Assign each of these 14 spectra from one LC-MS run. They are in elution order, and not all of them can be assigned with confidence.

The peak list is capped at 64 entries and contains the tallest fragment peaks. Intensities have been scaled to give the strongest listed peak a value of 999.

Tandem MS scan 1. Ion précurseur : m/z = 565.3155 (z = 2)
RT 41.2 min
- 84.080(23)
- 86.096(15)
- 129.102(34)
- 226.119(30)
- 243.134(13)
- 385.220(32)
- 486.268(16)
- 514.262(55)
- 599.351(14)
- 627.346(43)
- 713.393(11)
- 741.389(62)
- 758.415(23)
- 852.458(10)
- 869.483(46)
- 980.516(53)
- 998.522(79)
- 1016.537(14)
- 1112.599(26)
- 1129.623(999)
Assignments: 84.080 is K-NH3 immonium, 86.096 is L/I immonium, 243.134 is y2-H2O, 385.220 is b3, 486.268 is a4, 514.262 is b4, 599.351 is a5, 627.346 is b5, 713.393 is a6, 741.389 is b6, 852.458 is b7-NH3, 869.483 is b7, 980.516 is b8-H2O, 998.522 is b8, 1129.623 is parent
First choice: RIDEINKEL
Confidence in the match: 99%

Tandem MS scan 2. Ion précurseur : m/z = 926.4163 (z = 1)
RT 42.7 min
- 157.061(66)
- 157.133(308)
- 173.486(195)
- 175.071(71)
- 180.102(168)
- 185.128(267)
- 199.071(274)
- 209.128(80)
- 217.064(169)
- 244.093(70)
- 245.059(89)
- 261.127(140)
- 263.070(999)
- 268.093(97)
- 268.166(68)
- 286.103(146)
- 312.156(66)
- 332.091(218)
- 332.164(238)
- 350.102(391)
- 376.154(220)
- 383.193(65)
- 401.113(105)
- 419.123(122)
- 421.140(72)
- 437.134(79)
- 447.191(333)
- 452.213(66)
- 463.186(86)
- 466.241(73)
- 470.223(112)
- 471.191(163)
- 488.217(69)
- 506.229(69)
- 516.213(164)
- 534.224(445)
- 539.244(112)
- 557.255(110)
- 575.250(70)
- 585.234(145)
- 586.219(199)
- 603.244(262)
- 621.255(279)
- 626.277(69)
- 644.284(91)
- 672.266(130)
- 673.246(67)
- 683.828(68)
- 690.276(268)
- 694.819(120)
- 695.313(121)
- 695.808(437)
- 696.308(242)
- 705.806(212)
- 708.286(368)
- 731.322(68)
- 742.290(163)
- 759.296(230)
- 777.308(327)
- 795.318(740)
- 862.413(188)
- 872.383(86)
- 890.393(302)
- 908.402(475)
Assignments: 157.133 is a2, 185.128 is b2, 268.166 is b3-CH4SO, 332.091 is internal-M[Oxidation]DS-H2O, 332.164 is b3, 350.102 is internal-M[Oxidation]DS, 376.154 is internal-LM[Oxidation]D, 383.193 is b4-CH4SO, 437.134 is internal-M[Oxidation]DSS, 447.191 is b4, 463.186 is internal-LM[Oxidation]DS, 470.223 is b5-CH4SO, 506.229 is a5, 516.213 is b5-H2O, 534.224 is b5, 557.255 is b6-CH4SO, 603.244 is b6-H2O, 621.255 is b6, 644.284 is b7-CH4SO, 690.276 is b7-H2O, 708.286 is b7, 731.322 is b8-CH4SO, 742.290 is y7, 777.308 is b8-H2O, 795.318 is b8, 862.413 is parent-CH4SO, 908.402 is parent-H2O
First choice: ALM[Oxidation]DSSSSL
Confidence in the match: 99%

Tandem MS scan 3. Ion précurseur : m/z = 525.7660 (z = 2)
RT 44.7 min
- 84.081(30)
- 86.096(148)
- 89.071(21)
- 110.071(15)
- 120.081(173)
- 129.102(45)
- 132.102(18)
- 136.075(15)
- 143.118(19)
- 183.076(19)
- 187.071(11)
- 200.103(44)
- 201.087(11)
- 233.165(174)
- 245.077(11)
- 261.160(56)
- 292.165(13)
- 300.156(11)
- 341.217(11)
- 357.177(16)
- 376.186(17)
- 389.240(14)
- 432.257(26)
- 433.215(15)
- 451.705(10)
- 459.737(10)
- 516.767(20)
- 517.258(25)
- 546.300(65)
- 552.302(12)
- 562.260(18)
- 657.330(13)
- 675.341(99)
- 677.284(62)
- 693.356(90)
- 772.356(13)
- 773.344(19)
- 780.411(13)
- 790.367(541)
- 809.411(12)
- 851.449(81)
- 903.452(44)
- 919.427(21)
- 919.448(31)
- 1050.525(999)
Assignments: 86.096 is L/I immonium, 120.081 is F immonium, 132.102 is y1, 233.165 is a2, 245.077 is internal-DE, 261.160 is b2, 376.186 is b3, 432.257 is y4, 451.705 is b8-NH3++, 546.300 is y5, 657.330 is y6-H2O, 675.341 is y6, 772.356 is y7-H2O, 773.344 is y7-NH3, 790.367 is y7, 903.452 is y8, 919.427 is b8, 1050.525 is parent
First choice: FIDENGSRL
Confidence in the match: 99%

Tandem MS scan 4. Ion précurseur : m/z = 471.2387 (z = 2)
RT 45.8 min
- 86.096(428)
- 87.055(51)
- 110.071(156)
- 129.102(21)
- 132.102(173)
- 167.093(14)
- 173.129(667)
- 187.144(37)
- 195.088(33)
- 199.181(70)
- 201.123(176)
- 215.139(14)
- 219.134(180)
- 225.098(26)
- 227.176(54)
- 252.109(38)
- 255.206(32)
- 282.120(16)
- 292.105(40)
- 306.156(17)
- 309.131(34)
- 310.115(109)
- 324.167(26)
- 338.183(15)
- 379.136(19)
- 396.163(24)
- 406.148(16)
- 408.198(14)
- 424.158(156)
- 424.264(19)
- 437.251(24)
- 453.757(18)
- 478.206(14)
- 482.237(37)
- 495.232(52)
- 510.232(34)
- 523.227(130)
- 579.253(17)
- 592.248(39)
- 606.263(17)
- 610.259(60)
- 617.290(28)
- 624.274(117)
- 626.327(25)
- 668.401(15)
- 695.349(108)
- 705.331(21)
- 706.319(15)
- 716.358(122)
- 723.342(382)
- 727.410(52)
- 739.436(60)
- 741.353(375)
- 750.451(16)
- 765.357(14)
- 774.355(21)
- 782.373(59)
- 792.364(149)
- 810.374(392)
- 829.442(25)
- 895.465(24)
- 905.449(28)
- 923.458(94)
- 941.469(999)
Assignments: 86.096 is L/I immonium, 87.055 is N immonium, 110.071 is H immonium, 132.102 is y1, 167.093 is internal-GH-CO, 173.129 is a2, 195.088 is internal-GH, 201.123 is b2, 219.134 is y2, 252.109 is internal-HN, 309.131 is internal-GHN, 310.115 is internal-DGH, 408.198 is internal-GHNV, 424.158 is internal-DGHN, 482.237 is a5, 510.232 is b5, 606.263 is b6-H2O, 624.274 is b6, 626.327 is y6, 695.349 is a7, 705.331 is b7-H2O, 706.319 is b7-NH3, 723.342 is b7, 741.353 is y7, 792.364 is b8-H2O, 810.374 is b8, 941.469 is parent
First choice: SLDGHNVSL
Confidence in the match: 99%

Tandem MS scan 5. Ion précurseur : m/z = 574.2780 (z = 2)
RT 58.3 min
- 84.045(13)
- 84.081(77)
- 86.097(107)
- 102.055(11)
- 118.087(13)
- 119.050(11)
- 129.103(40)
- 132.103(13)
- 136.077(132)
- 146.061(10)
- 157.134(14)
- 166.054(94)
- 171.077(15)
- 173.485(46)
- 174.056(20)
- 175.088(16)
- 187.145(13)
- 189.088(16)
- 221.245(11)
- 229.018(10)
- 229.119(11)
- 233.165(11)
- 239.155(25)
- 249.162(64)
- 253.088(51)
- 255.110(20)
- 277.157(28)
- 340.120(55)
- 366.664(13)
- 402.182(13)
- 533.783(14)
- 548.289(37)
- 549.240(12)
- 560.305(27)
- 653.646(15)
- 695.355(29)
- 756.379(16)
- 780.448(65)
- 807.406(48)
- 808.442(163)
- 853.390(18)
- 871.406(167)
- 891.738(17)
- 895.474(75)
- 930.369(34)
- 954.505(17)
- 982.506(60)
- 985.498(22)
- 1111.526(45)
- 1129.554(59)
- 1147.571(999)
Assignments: 86.097 is L/I immonium, 102.055 is y1-CH4SO, 136.077 is Y immonium, 166.054 is y1, 189.088 is y2-CH4SO, 249.162 is a2, 253.088 is y2, 277.157 is b2, 340.120 is y3, 548.289 is b4, 695.355 is b5, 756.379 is y6, 780.448 is a6, 807.406 is y7-CH4SO, 808.442 is b6, 853.390 is y7-H2O, 871.406 is y7, 895.474 is b7, 982.506 is b8
First choice: YIDRFLSSM[Oxidation]
Confidence in the match: 99%

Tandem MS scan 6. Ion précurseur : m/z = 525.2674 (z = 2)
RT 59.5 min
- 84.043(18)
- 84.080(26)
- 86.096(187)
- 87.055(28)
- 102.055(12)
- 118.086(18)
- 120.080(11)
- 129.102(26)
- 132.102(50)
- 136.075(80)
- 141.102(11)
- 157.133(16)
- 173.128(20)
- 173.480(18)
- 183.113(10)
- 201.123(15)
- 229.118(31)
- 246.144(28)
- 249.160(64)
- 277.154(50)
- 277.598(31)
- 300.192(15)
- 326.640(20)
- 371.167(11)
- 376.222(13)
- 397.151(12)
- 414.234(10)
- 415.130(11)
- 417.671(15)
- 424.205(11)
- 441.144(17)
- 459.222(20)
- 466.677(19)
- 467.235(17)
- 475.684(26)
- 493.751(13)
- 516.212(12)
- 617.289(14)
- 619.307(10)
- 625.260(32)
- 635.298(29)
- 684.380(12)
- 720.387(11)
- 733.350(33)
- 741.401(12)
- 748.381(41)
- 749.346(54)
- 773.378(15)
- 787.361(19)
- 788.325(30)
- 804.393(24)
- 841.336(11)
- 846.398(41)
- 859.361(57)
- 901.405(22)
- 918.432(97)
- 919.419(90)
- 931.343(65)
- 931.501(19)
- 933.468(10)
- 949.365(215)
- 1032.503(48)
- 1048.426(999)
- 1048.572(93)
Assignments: 84.043 is E-H2O immonium, 86.096 is L/I immonium, 87.055 is N immonium, 102.055 is E immonium, 132.102 is y1, 136.075 is Y immonium, 229.118 is y2-NH3, 246.144 is y2, 249.160 is a2, 277.154 is b2, 376.222 is b3, 619.307 is b5, 733.350 is b6, 773.378 is y7, 787.361 is b7-NH3, 804.393 is b7, 901.405 is b8-NH3, 918.432 is b8
First choice: YLVENNANI
Confidence in the match: 99%

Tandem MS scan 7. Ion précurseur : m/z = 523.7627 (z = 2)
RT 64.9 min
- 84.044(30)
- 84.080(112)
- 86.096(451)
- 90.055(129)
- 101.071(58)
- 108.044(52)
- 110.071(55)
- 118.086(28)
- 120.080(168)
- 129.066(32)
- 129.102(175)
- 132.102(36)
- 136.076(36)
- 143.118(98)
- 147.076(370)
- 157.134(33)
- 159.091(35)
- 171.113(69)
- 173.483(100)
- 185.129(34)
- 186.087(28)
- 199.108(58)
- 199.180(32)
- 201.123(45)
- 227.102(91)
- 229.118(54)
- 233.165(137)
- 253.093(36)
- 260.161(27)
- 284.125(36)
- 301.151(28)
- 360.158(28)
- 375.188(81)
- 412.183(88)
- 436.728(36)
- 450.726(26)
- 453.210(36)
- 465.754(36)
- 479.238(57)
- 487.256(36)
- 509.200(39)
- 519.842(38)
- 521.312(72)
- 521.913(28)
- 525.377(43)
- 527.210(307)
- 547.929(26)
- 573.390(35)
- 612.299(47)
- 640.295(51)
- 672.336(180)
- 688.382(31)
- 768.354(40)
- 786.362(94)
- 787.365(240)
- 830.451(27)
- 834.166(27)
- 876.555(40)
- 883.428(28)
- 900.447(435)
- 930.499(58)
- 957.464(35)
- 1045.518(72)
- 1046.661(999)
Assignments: 84.044 is E-H2O immonium, 86.096 is L/I immonium, 90.055 is y1, 101.071 is Q immonium, 120.080 is F immonium, 129.066 is y2-H2O, 143.118 is internal-IG-CO, 147.076 is y2, 171.113 is internal-IG, 186.087 is internal-GQ, 199.108 is internal-PE-CO, 201.123 is internal-DI-CO, 227.102 is internal-PE, 229.118 is internal-DI, 233.165 is a2, 260.161 is y3, 284.125 is internal-PEG, 375.188 is y4, 412.183 is internal-PEGQ, 487.256 is b4, 527.210 is internal-PEGQD, 640.295 is internal-PEGQDI, 672.336 is b6, 768.354 is y8-H2O, 786.362 is y8, 787.365 is b7, 883.428 is b8-NH3, 900.447 is b8, 957.464 is b9
First choice: FLPEGQDIGA
Confidence in the match: 99%

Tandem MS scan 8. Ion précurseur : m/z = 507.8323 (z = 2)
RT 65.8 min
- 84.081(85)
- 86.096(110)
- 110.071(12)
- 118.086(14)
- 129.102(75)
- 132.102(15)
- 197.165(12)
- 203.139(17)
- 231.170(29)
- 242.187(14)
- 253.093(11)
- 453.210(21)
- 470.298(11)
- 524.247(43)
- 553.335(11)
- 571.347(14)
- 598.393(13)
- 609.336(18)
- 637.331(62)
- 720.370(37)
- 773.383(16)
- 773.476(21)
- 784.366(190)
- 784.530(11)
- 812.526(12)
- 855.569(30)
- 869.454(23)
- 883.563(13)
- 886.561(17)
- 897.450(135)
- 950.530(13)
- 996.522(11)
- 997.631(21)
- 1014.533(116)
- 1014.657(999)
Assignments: 84.081 is K-NH3 immonium, 86.096 is L/I immonium, 132.102 is y1, 203.139 is y2, 242.187 is b2, 470.298 is b4, 598.393 is b5, 773.476 is y7, 784.530 is a7, 812.526 is b7, 855.569 is a8, 883.563 is b8, 886.561 is y8, 1014.657 is parent
First choice: KLDLKTIAL
Confidence in the match: 90%
Probably co-isolated: SLHDAIM[Oxidation]IV, charge 2, m/z 507.77; its peaks: 118.086 is y1, 231.170 is y2, 453.210 is b4, 524.247 is b5, 637.331 is b6, 784.366 is b7, 897.450 is b8

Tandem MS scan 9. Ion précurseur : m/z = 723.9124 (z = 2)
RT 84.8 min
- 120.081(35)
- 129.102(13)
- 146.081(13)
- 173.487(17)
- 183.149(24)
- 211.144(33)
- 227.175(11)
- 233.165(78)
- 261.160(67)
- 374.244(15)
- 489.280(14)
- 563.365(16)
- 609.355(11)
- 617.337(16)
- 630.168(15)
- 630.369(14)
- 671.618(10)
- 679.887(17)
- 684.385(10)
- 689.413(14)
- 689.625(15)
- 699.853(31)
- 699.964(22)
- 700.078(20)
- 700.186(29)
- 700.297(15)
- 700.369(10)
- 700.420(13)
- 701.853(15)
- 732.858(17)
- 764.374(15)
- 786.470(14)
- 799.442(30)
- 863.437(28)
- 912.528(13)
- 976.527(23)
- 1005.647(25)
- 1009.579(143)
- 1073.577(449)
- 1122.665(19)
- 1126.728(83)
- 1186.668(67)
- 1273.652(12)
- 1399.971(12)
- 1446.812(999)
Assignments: 120.081 is F immonium, 233.165 is a2, 261.160 is b2, 374.244 is b3, 489.280 is y5, 617.337 is y6, 764.374 is y7, 799.442 is y8-CH4SO, 863.437 is y8, 912.528 is y9-CH4SO, 976.527 is y9, 1009.579 is y10-CH4SO, 1073.577 is y10, 1122.665 is y11-CH4SO, 1186.668 is y11, 1446.812 is parent
First choice: FLLPLVM[Oxidation]QGVSRA
Confidence in the match: 99%

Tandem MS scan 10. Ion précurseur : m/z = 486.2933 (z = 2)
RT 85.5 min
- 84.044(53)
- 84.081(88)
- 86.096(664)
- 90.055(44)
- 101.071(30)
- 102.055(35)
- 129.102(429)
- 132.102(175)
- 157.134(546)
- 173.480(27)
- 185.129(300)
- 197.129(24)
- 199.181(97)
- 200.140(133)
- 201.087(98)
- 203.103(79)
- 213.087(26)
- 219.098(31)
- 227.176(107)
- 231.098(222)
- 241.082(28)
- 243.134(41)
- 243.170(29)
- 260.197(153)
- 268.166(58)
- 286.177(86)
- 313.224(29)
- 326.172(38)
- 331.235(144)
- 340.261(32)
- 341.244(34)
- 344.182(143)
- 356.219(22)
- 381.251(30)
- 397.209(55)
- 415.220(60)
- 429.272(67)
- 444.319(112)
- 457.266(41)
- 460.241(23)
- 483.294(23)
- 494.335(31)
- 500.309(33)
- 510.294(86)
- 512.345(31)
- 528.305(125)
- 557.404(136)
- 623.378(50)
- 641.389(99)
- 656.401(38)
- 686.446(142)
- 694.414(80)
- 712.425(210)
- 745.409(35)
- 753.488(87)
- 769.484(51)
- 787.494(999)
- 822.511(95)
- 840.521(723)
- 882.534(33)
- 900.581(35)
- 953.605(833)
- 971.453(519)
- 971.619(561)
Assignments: 84.044 is E-H2O immonium, 86.096 is L/I immonium, 101.071 is Q immonium, 102.055 is E immonium, 132.102 is y1, 199.181 is a2, 227.176 is b2, 243.134 is y2-NH3, 356.219 is b3, 500.309 is a5, 510.294 is b5-H2O, 528.305 is b5, 623.378 is b6-H2O, 641.389 is b6, 694.414 is b7-H2O, 712.425 is b7, 745.409 is y7
First choice: LLEATLAQL
Confidence in the match: 90%
Probably co-isolated: ALTELLAKI, charge 2, m/z 486.31; its peaks: 185.129 is b2, 260.197 is y2, 286.177 is b3, 331.235 is y3, 415.220 is b4, 444.319 is y4, 557.404 is y5, 686.446 is y6, 787.494 is y7, 840.521 is b8, 900.581 is y8

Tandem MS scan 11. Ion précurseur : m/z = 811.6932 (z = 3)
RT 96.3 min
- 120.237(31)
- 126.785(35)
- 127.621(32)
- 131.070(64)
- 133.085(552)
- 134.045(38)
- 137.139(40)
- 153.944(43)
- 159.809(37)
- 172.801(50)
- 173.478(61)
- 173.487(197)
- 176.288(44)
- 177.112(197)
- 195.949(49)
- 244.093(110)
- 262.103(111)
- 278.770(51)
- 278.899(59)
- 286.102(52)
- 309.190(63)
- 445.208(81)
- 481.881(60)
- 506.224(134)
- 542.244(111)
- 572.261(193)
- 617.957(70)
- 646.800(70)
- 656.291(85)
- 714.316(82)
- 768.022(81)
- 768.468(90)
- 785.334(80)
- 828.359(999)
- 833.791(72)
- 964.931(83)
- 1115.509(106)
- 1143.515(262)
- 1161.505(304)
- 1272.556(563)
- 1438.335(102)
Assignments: 134.045 is y1, 244.093 is y2-H2O, 262.103 is y2, 445.208 is internal-PFAE, 506.224 is y4, 542.244 is internal-PSELD, 572.261 is b11++, 656.291 is internal-PSELDN, 714.316 is b7, 828.359 is b8, 1143.515 is b11, 1161.505 is y10, 1272.556 is b12
First choice: [Acetyl]-AQSRDGGNPFAEPSELDNPFQD
Confidence in the match: 90%

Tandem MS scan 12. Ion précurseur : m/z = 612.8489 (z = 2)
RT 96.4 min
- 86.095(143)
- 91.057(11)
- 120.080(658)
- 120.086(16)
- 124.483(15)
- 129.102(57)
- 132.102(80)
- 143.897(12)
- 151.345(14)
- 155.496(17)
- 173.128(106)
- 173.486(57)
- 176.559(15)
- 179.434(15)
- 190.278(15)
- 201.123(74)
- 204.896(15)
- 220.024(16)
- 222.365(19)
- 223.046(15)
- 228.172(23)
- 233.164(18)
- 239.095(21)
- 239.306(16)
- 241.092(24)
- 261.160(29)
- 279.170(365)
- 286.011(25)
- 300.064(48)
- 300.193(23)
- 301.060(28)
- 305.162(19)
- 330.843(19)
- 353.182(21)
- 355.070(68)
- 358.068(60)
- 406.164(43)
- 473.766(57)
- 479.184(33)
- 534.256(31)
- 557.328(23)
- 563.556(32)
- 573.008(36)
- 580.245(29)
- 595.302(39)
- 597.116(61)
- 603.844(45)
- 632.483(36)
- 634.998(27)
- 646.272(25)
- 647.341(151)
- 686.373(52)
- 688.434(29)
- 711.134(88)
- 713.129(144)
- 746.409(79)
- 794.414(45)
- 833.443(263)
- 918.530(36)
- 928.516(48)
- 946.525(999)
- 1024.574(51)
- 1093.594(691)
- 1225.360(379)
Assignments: 86.095 is L/I immonium, 120.080 is F immonium, 132.102 is y1, 173.128 is a2, 201.123 is b2, 228.172 is internal-VK, 261.160 is y2-H2O, 279.170 is y2, 300.193 is b3, 406.164 is internal-EEF, 473.766 is b8++, 534.256 is internal-KEEF, 557.328 is b5, 603.844 is parent-H2O++, 686.373 is b6, 833.443 is b7, 918.530 is a8, 928.516 is b8-H2O, 946.525 is b8, 1024.574 is y8, 1093.594 is b9
First choice: SLVKEEFLFL
Confidence in the match: 99%

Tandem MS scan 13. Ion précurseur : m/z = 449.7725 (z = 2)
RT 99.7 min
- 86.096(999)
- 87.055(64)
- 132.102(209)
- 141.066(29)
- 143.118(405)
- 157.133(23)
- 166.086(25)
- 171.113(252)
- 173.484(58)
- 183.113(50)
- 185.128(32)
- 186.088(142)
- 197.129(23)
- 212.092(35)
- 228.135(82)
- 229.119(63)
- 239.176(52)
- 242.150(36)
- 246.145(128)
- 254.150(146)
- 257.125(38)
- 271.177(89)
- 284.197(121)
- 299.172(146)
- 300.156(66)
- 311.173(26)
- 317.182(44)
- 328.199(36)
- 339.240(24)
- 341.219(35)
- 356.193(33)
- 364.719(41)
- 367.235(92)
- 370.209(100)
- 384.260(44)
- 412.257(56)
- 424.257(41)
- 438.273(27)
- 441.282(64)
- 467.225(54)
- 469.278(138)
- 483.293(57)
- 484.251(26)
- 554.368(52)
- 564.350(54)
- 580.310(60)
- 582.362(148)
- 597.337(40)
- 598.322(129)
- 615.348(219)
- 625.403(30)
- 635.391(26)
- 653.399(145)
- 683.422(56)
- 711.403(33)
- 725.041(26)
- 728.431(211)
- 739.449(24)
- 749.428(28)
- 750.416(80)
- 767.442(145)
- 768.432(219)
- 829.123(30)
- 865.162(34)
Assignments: 86.096 is L/I immonium, 87.055 is N immonium, 132.102 is y1, 143.118 is a2, 157.133 is internal-AL-CO, 171.113 is b2, 185.128 is internal-AL, 186.088 is internal-NA, 228.135 is y2-H2O, 229.119 is y2-NH3, 246.145 is y2, 284.197 is b3, 299.172 is y3-H2O, 300.156 is y3-NH3, 317.182 is y3, 370.209 is internal-NALA, 412.257 is y4-H2O, 441.282 is a5, 469.278 is b5, 554.368 is a6, 564.350 is b6-H2O, 582.362 is b6, 598.322 is y6-NH3, 615.348 is y6, 625.403 is a7, 635.391 is b7-H2O, 653.399 is b7, 711.403 is y7-NH3, 728.431 is y7, 739.449 is a8, 749.428 is b8-H2O, 750.416 is b8-NH3, 767.442 is b8
First choice: AVINALANI
Confidence in the match: 60%
Could also be: GLLGGALANL, 30%
Different peptides fit this precursor.

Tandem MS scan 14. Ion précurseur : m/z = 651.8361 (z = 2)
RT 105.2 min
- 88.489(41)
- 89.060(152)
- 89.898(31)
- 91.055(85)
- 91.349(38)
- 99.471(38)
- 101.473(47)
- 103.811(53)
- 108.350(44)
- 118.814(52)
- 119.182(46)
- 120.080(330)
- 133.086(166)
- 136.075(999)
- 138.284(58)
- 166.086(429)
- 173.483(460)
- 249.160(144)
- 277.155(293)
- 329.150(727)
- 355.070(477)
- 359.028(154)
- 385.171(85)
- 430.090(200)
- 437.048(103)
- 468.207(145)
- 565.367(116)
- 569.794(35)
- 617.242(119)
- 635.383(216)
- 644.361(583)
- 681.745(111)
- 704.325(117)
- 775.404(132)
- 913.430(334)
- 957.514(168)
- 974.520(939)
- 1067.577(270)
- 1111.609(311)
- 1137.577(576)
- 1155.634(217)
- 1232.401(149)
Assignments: 120.080 is F immonium, 136.075 is Y immonium, 166.086 is y1, 249.160 is a2, 277.155 is b2, 329.150 is y2, 385.171 is internal-PTGE, 913.430 is y8, 974.520 is b9, 1137.577 is b10
First choice: YLLPTGETVYF
Confidence in the match: 90%

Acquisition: Organism(s): Homo sapiens. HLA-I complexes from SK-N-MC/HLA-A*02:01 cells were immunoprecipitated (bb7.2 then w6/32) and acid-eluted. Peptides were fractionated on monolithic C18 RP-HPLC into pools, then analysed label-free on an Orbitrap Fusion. Sample conditions: run type: fraction series; strain: SK-N-MC expressing HLA-A*02:01; material: cells; health: Ewing sarcoma; treatment: untreated; extract: HLA class I peptides (bb7.2 immunoprecipitation); fraction: 6. The workflow contained no protease digestion step. The mass spectrometer used for acquisition was Orbitrap Fusion.